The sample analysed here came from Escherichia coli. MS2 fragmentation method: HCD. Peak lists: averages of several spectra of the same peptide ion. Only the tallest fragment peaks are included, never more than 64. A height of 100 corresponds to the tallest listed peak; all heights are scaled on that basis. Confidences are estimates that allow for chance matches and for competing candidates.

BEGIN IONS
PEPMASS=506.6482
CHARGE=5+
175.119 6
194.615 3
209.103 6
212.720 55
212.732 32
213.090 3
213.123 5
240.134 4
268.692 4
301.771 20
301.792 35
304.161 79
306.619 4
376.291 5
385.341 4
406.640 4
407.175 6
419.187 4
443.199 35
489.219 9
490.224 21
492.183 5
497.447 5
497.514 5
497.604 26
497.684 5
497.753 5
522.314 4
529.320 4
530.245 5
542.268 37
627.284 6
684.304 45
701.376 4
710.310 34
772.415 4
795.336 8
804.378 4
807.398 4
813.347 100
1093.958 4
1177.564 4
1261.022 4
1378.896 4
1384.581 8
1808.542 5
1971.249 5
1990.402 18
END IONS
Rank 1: HAN(+0.98)FLRSN(+0.98)PSYKVTVEGHADER (90%)
Modifications: deamidation on N3 and deamidation on N8
Formula: C109H165N33O37
Explained intensity: 40%
Bonds covered: 8 of 21
Order not fixed by the main ion series: H1-A2, N3-V15
Fragment annotation: 175.119 -> y1 | 209.103 -> b2 | 304.161 -> y2 | 407.175 -> y7(2+) | 419.187 -> y3 | 490.224 -> y4 | 627.284 -> y5 | 684.304 -> y6 | 795.336 -> y7-18 | 813.347 -> y7